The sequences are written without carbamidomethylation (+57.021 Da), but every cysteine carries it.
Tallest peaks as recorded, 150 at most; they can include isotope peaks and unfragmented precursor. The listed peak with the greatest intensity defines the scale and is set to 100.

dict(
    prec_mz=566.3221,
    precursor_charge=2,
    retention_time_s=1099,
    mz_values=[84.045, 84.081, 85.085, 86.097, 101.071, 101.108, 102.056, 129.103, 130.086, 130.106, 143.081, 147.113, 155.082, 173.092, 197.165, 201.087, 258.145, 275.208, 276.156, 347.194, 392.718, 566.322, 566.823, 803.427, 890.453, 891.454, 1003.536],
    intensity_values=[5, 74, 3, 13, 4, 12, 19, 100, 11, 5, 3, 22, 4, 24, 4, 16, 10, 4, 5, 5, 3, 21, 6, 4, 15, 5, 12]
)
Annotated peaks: 84.045 Imm-E-H2O | 84.081 Imm-K-NH3 | 85.085 Imm-K-NH3 isotope | 86.097 Imm-L/I | 101.071 Imm-Q | 101.108 a1+ | 102.056 Imm-E | 129.103 y1-H2O+ | 130.086 y1-NH3+ | 130.106 y1-H2O+ isotope | 147.113 y1+ | 258.145 y2-H2O+ | 276.156 y2+ | 347.194 y3+ | 566.322 precursor++ | 566.823 precursor++ isotope | 803.427 y7+ | 890.453 y8+ | 891.454 y8+ isotope | 1003.536 y9+
Putative IDs: {"KLSSQQLAEK": "99%"}
PTMs: none
Calculated mass: 1130.6295 Da
Precursor error: +0.1 ppm
Organism: Phaeocystis antarctica
Precursor neutral mass: 1130.630 Da
Residues whose order the peaks leave open: S4-L7

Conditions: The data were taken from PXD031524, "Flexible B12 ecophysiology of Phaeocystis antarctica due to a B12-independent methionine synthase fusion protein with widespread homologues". Biological source: Phaeocystis antarctica. The peptides come from proteins digested with trypsin. Instrument used: Q Exactive.